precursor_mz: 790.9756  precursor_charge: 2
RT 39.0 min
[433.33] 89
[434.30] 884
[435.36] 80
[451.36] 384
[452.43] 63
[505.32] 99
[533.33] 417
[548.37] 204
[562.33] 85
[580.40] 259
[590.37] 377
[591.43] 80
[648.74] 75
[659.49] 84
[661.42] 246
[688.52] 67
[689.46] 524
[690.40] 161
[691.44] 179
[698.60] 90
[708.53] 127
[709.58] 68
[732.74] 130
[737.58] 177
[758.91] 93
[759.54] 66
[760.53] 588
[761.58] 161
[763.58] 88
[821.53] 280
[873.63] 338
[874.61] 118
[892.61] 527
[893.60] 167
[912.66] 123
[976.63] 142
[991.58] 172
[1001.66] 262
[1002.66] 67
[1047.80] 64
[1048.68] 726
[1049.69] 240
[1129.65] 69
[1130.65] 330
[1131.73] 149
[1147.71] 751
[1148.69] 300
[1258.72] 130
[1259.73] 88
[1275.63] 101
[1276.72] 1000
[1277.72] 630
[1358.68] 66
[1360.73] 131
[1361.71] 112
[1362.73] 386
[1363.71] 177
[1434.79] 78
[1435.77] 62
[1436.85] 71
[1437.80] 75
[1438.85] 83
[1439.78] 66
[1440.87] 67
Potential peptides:
1) [+304.2054]-EVGVALQEK[+304.2054] (confident, 99%)
Mods: an iTRAQ 8-plex tag on the N-terminus and an iTRAQ 8-plex tag on K9; Monoisotopic mass: 1579.9395 Da; Neutral mass: 1579.937 Da
Annotated peaks: 433.33: y1-H2O | 434.30: b1 | 435.36: b1 M+1 | 451.36: y1 | 452.43: y1 M+1 | 505.32: a2 | 533.33: b2 | 562.33: a3 or y2-H2O | 580.40: y2 | 590.37: b3 | 591.43: b3 M+1 | 661.42: a4 | 689.46: b4 | 691.44: y3-NH3 | 708.53: y3 | 709.58: y3 M+1 | 760.53: b5 | 761.58: b5 M+1 | 821.53: y4 | 873.63: b6 | 892.61: y5 | 893.60: y5 M+1 | 991.58: y6 | 1001.66: b7 | 1002.66: b7 M+1 | 1048.68: y7 | 1049.69: y7 M+1 | 1129.65: y8-H2O | 1130.65: b8 | 1131.73: b8 M+1 | 1147.71: y8 | 1148.69: y8 M+1

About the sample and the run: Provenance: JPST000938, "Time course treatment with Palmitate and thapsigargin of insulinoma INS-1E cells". The sample is from Rattus rattus. Sample details: material: INS-1E insulinoma cells; strain: INS-1E. Protease used: trypsin. Instrument: LTQ Orbitrap Velos, CID. Fragments were measured at unit resolution, so match them within 0.5 m/z.